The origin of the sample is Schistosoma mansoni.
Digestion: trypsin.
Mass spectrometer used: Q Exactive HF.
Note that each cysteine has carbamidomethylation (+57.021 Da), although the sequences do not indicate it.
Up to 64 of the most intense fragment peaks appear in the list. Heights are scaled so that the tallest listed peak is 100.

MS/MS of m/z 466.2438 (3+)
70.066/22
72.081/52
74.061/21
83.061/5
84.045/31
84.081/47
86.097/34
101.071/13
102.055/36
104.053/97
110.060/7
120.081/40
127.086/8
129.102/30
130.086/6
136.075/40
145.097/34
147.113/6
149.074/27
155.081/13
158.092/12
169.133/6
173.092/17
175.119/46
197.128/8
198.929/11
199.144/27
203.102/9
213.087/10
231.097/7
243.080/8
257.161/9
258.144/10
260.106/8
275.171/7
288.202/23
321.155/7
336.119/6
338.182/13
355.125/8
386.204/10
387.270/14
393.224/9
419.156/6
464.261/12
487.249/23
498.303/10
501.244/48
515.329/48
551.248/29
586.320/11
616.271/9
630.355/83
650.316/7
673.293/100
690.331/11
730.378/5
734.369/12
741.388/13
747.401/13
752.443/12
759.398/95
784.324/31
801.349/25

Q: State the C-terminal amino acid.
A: It is lysine (K).

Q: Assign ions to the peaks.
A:
147.113	y1 +K
74.061	y1^2+
275.171	y2 +Q
551.248	y4 +M[Oxidation]E
650.316	y5 +V
129.102	b2^2+ +KK
747.401	b6
130.086	y1-NH3
257.161	y2-H2O
258.144	y2-NH3
386.204	y3-H2O
487.249	y4-CH4SO
586.320	y5-CH4SO
730.378	b6-NH3
72.081	Imm-V
84.045	Imm-E-H2O
84.081	Imm-K-NH3
101.071	Imm-Q
102.055	Imm-E
104.053	Imm-M
120.081	Imm-F

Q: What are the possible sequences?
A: KKVDEFVM[Oxidation]EQK - secure
Another precursor seems to contribute: ATEDQVLR [z=2] - b2 173.092, y1 175.119, y2 288.202, y3 387.270, y4 515.329, y5 630.355, y6 759.398